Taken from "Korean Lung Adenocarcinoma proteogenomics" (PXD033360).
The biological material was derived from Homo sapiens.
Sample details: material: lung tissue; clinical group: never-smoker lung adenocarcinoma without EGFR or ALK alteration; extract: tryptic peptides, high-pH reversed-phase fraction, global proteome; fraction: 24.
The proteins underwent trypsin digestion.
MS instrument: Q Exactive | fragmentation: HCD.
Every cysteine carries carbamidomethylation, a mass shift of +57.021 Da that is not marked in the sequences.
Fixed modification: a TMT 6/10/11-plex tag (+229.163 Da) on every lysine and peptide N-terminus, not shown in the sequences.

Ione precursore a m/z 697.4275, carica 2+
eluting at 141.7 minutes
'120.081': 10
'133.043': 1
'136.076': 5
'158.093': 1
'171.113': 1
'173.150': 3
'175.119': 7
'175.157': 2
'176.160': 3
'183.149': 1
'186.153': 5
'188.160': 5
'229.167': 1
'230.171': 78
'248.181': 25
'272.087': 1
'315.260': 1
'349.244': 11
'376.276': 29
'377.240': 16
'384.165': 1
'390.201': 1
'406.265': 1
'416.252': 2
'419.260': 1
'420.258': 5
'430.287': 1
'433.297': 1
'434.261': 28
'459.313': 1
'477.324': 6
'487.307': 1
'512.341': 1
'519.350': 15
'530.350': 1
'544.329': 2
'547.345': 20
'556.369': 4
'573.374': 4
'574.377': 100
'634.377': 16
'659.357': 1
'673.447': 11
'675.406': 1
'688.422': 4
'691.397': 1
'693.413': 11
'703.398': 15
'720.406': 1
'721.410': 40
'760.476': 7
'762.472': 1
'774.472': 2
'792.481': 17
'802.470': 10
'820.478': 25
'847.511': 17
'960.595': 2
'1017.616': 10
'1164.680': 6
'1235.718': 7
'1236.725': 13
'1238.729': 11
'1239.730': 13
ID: FGISSVPTK, confident, 99%
Modified residues: only the fixed ones
Monoisotopic mass: 1392.8382 Da
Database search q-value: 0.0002
Stretches of unproven order: none
Fragment annotation:
'120.081': 10 <immonium F>
'133.043': 1 <unassigned>
'136.076': 5 <unassigned>
'158.093': 1 <unassigned>
'171.113': 1 <GI internal>
'173.150': 3 <unassigned>
'175.119': 7 <unassigned>
'175.157': 2 <unassigned>
'176.160': 3 <unassigned>
'183.149': 1 <unassigned>
'186.153': 5 <unassigned>
'188.160': 5 <unassigned>
'229.167': 1 <unassigned>
'230.171': 78 <tag ion>
'248.181': 25 <unassigned>
'272.087': 1 <unassigned>
'315.260': 1 <unassigned>
'349.244': 11 <a1>
'376.276': 29 <y1>
'377.240': 16 <b1>
'384.165': 1 <unassigned>
'390.201': 1 <unassigned>
'406.265': 1 <a2>
'416.252': 2 <b2-H2O>
'419.260': 1 <unassigned>
'420.258': 5 <unassigned>
'430.287': 1 <unassigned>
'433.297': 1 <unassigned>
'434.261': 28 <b2>
'459.313': 1 <y2-H2O>
'477.324': 6 <y2>
'487.307': 1 <unassigned>
'512.341': 1 <unassigned>
'519.350': 15 <a3>
'530.350': 1 <unassigned>
'544.329': 2 <unassigned>
'547.345': 20 <b3>
'556.369': 4 <y3-H2O>
'573.374': 4 <unassigned>
'574.377': 100 <y3>
'634.377': 16 <b4>
'659.357': 1 <unassigned>
'673.447': 11 <y4>
'675.406': 1 <unassigned>
'688.422': 4 <p-H2O²⁺>
'691.397': 1 <unassigned>
'693.413': 11 <a5>
'703.398': 15 <b5-H2O>
'720.406': 1 <unassigned>
'721.410': 40 <b5>
'760.476': 7 <y5>
'762.472': 1 <unassigned>
'774.472': 2 <unassigned>
'792.481': 17 <a6>
'802.470': 10 <b6-H2O>
'820.478': 25 <b6>
'847.511': 17 <y6>
'960.595': 2 <y7>
'1017.616': 10 <y8>
'1164.680': 6 <unassigned>
'1235.718': 7 <unassigned>
'1236.725': 13 <unassigned>
'1238.729': 11 <unassigned>
'1239.730': 13 <unassigned>